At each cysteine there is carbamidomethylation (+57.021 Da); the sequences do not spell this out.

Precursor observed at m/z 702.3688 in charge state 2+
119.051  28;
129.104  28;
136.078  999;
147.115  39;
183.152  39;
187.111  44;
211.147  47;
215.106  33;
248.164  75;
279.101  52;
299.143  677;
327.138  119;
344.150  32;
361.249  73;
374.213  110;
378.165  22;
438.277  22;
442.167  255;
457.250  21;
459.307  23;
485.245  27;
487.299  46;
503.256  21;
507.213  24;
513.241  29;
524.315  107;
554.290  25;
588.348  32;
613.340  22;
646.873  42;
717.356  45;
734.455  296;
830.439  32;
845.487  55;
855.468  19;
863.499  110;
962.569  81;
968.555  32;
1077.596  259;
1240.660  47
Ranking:
* YYDVEPIYITK	high
Calculated mass: 1402.7020 Da; Backbone bonds with an ion: 9 of 10; Taxon: Carnobacterium divergens; Stretches of unproven order: P6-I7
Ion assignments: 147.12: y(1), 248.16: y(2), 361.25: y(3), 524.32: y(4), 734.46: y(6), 863.50: y(7), 962.57: y(8), 1077.60: y(9), 1240.66: y(10), 327.14: b(2), 442.17: b(3), 129.10: y(1)-H2O, 845.49: y(7)-H2O, 299.14: a(2), 183.15: PI-CO internal, 187.11: DV-CO internal, 211.15: PI internal, 215.11: DV internal, 279.10: YD internal, 344.15: DVE internal, 374.21: PIY internal, 487.30: PIYI internal, 503.26: EPIY internal, 507.21: YDVE internal, 588.35: PIYIT internal, 136.08: imm Y

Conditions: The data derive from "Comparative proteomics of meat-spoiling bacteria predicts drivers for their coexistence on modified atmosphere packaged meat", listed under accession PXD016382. The sample: material: bacterial cells; medium: meat simulation medium; time: exponential growth phase. Digestion of the proteins employed trypsin. Mass spectrometer Q Exactive HF-X, fragmentation HCD.